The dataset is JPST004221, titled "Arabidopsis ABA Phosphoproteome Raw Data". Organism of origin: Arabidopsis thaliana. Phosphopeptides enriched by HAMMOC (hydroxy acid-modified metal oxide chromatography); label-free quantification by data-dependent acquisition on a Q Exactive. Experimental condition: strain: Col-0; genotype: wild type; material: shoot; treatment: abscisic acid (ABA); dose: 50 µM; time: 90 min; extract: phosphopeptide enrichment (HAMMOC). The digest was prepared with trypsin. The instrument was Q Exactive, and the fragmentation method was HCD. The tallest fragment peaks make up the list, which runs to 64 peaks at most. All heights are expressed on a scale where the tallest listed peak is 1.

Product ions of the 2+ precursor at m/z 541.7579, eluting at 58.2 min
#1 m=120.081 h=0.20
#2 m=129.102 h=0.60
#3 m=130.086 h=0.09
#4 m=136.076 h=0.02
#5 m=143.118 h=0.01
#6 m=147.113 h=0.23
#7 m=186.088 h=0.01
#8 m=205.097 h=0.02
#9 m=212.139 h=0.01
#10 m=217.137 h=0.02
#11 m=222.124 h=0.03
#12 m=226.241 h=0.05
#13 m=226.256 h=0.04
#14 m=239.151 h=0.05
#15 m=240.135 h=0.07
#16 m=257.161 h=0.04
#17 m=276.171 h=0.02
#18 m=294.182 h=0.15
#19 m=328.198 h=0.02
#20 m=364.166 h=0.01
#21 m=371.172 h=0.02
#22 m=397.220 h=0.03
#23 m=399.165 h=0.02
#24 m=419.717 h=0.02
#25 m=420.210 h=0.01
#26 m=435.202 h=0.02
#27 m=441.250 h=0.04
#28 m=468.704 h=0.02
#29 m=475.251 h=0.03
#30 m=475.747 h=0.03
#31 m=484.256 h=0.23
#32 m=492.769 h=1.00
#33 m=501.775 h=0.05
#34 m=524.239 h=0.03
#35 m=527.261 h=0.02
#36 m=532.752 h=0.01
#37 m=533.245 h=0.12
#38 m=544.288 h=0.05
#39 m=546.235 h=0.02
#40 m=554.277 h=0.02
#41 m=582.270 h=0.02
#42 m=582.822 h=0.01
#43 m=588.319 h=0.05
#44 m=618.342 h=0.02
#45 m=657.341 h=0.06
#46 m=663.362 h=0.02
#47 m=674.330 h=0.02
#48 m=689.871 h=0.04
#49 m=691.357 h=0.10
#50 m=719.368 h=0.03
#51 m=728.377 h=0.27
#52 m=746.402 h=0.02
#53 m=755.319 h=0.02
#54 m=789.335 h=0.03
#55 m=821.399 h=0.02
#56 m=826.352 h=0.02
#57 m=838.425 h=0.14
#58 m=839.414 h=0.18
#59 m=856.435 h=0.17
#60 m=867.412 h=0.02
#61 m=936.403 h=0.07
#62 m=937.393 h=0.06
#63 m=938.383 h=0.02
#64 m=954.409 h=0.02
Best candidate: KQAS[+79.9663]FFFK (near certain, 99%)
Chemical formula: C50H72N11O14P | Calculated mass: 1081.4998 Da | Explained intensity: 77% | Order not shown by the fragments: none
Interpreted peaks:
#1 m=120.081 h=0.20 = immonium F
#2 m=129.102 h=0.60 = y1-18
#3 m=130.086 h=0.09 = y1-17
#4 m=136.076 h=0.02 = unassigned
#5 m=143.118 h=0.01 = unassigned
#6 m=147.113 h=0.23 = y1
#7 m=186.088 h=0.01 = unassigned
#8 m=205.097 h=0.02 = unassigned
#9 m=212.139 h=0.01 = unassigned
#10 m=217.137 h=0.02 = unassigned
#11 m=222.124 h=0.03 = unassigned
#12 m=226.241 h=0.05 = unassigned
#13 m=226.256 h=0.04 = unassigned
#14 m=239.151 h=0.05 = b2-18
#15 m=240.135 h=0.07 = b2-17
#16 m=257.161 h=0.04 = b2
#17 m=276.171 h=0.02 = y2-18
#18 m=294.182 h=0.15 = y2
#19 m=328.198 h=0.02 = b3
#20 m=364.166 h=0.01 = unassigned
#21 m=371.172 h=0.02 = unassigned
#22 m=397.220 h=0.03 = b4-98
#23 m=399.165 h=0.02 = unassigned
#24 m=419.717 h=0.02 = b7-98(2+)
#25 m=420.210 h=0.01 = unassigned
#26 m=435.202 h=0.02 = unassigned
#27 m=441.250 h=0.04 = y3
#28 m=468.704 h=0.02 = b7(2+)
#29 m=475.251 h=0.03 = unassigned
#30 m=475.747 h=0.03 = unassigned
#31 m=484.256 h=0.23 = unassigned
#32 m=492.769 h=1.00 = precursor-98(2+)
#33 m=501.775 h=0.05 = unassigned
#34 m=524.239 h=0.03 = unassigned
#35 m=527.261 h=0.02 = unassigned
#36 m=532.752 h=0.01 = precursor-18(2+)
#37 m=533.245 h=0.12 = precursor-17(2+)
#38 m=544.288 h=0.05 = b5-98
#39 m=546.235 h=0.02 = unassigned
#40 m=554.277 h=0.02 = unassigned
#41 m=582.270 h=0.02 = unassigned
#42 m=582.822 h=0.01 = unassigned
#43 m=588.319 h=0.05 = y4
#44 m=618.342 h=0.02 = unassigned
#45 m=657.341 h=0.06 = y5-98
#46 m=663.362 h=0.02 = unassigned
#47 m=674.330 h=0.02 = unassigned
#48 m=689.871 h=0.04 = unassigned
#49 m=691.357 h=0.10 = b6-98
#50 m=719.368 h=0.03 = unassigned
#51 m=728.377 h=0.27 = y6-98
#52 m=746.402 h=0.02 = unassigned
#53 m=755.319 h=0.02 = y5
#54 m=789.335 h=0.03 = b6
#55 m=821.399 h=0.02 = unassigned
#56 m=826.352 h=0.02 = y6
#57 m=838.425 h=0.14 = b7-98
#58 m=839.414 h=0.18 = unassigned
#59 m=856.435 h=0.17 = y7-98
#60 m=867.412 h=0.02 = unassigned
#61 m=936.403 h=0.07 = b7
#62 m=937.393 h=0.06 = y7-17
#63 m=938.383 h=0.02 = unassigned
#64 m=954.409 h=0.02 = y7